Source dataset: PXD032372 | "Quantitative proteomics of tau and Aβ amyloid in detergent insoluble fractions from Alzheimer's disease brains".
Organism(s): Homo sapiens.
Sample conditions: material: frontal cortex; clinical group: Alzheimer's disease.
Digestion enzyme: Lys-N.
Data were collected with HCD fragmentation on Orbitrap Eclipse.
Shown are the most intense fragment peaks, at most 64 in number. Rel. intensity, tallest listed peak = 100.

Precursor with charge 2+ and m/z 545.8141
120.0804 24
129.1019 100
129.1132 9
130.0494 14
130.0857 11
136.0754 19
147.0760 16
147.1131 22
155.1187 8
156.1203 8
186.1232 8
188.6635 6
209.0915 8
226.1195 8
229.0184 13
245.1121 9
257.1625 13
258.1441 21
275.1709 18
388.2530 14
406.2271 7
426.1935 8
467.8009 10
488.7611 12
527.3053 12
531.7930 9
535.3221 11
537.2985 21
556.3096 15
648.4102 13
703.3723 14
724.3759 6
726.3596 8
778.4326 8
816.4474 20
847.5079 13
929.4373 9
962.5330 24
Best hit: KDAQIFIQK, fair, 75%; KDAQLFIQK, speculative, 25%
Neutral mass: 1089.614 Da
What each peak is (first sequence): 120.0804 (imm(F)); 129.1019 (y1-H2O); 130.0857 (y1-NH3); 147.1131 (y1); 226.1195 (b2-H2O); 257.1625 (y2-H2O); 258.1441 (y2-NH3); 275.1709 (y2); 388.2530 (y3); 426.1935 (b4-NH3); 535.3221 (y4); 537.2985 (parent-NH3++); 556.3096 (b5); 648.4102 (y5); 703.3723 (b6); 816.4474 (b7); 847.5079 (y7); 962.5330 (y8)